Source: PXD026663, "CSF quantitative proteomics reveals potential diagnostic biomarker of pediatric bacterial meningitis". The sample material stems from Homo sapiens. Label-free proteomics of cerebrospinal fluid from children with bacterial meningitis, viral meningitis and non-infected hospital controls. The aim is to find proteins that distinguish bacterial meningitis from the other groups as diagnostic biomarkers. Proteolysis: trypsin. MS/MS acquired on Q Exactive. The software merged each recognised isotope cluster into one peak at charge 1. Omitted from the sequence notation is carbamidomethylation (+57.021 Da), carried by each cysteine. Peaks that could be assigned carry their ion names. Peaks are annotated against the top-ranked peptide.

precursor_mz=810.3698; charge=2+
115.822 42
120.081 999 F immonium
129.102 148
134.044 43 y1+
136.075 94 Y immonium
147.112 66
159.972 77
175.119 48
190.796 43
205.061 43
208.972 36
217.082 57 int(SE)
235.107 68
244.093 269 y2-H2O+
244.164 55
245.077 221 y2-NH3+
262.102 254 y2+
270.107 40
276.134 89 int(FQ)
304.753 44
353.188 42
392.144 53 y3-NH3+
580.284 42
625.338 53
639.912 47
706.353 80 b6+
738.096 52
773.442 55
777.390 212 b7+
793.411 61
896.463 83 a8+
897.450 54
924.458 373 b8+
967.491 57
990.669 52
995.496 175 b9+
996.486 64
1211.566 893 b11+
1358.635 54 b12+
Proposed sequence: RLYGSEAFATDFQD 99%
Modified residues: none
Precursor mass error: -0.8 ppm
Matched intensity: 75%
Cleavages seen: 7 of 13
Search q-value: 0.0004
Taxon: Homo sapiens
Precursor neutral mass: 1618.725 Da
Termini: one end was not made by the enzyme